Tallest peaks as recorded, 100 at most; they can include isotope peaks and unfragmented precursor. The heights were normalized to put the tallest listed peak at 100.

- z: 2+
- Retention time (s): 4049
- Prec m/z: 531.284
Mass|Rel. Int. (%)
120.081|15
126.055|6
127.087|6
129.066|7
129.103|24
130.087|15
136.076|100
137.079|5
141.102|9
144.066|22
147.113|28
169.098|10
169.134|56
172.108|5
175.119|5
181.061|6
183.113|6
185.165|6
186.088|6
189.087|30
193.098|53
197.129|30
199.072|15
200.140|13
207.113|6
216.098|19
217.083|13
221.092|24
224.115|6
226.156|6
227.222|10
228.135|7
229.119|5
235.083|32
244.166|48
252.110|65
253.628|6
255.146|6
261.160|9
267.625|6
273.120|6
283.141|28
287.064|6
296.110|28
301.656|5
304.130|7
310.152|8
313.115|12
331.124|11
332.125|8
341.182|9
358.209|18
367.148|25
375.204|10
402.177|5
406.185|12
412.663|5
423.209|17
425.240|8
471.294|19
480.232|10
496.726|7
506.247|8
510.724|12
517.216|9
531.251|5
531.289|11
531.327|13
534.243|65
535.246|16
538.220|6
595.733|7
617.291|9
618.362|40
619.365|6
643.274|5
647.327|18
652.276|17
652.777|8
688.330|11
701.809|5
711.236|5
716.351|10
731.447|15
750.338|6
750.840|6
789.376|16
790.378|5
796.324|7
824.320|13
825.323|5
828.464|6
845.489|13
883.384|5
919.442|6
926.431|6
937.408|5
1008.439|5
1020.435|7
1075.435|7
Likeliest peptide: DTNLFLNPK [confident, 99%]
Mods: none | Formula: C48H76N12O15 | Monoisotopic mass: 1060.5553 Da | Explained intensity: 25% | Cleavages seen: 7 of 8 | From protein: Mannosyl-oligosaccharide glucosidase isoform X1 (mogs, A0AC58JCS0) | Taxon: Danio rerio | Neutral mass: 1060.553 Da
Annotated peaks: imm(F) at 120.08; y1-H2O at 129.10; y1-NH3 at 130.09; y1 at 147.11; a2 at 189.09; b2-H2O at 199.07; b2 at 217.08; y2-H2O at 226.16; y2 at 244.17; b3-H2O at 313.12; b3 at 331.12; y3-NH3 at 341.18; y3 at 358.21; NLF internal at 375.20; y4 at 471.29; precursor 2+ at 531.29; y5 at 618.36; y5 13C at 619.37; y6 at 731.45; y7-NH3 at 828.46; y7 at 845.49

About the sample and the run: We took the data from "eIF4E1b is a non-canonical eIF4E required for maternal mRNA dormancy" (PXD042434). This sample is of Danio rerio origin. Peptides were generated by digestion with trypsin. Fragmentation by HCD.